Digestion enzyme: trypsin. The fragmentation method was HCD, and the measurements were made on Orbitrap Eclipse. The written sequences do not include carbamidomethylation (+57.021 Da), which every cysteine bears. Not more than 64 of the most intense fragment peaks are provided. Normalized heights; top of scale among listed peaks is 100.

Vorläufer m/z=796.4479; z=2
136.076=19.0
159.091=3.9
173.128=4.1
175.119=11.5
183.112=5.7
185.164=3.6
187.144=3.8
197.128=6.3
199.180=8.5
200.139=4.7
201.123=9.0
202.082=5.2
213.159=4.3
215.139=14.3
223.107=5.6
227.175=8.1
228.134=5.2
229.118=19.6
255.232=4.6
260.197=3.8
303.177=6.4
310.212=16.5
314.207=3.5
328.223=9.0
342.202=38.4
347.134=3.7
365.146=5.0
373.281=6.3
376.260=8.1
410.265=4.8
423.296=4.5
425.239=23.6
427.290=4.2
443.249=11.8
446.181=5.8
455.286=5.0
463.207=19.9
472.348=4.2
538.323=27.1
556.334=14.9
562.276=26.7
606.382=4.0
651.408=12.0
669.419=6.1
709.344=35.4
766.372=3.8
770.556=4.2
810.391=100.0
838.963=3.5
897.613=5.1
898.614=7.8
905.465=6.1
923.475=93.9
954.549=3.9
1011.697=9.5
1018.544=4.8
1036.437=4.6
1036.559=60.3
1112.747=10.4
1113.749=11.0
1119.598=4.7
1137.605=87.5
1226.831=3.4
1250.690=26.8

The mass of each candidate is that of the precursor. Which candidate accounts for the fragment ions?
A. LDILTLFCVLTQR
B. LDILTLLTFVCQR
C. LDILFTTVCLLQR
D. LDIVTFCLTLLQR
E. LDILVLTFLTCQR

The answer is B. Matched b and y ions: 11 for A, 15 for B, 7 for C, 5 for D and 8 for E.

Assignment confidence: confident
Annotated peaks:
y6 810.391
y7 923.475
y9 1137.605
y8 1036.559
b3 342.202
y5 709.344
b5-H2O 538.323
y10 1250.690
y4 562.276
y3 463.207
b2 229.118
internal ILT-H2O 310.212
b5 556.334
internal LT 215.139
b6-H2O 651.408
internal DILT 443.249
y1 175.119
internal ILT 328.223
a2 201.123
internal IL-CO 199.180
internal IL 227.175
y2 303.177
internal LT-H2O 197.128
b6 669.419
y7-H2O 905.465
y3-NH3 446.181
b4 455.286
y8-H2O 1018.544
y9-H2O 1119.598
a4 427.290
internal LT-CO 187.144
a3 314.207
Likely interfering peptide: YSNLTLQALLVLLK [z=2] - y2 260.197, b3 365.146, y3 373.281, y4 472.348, y8 897.613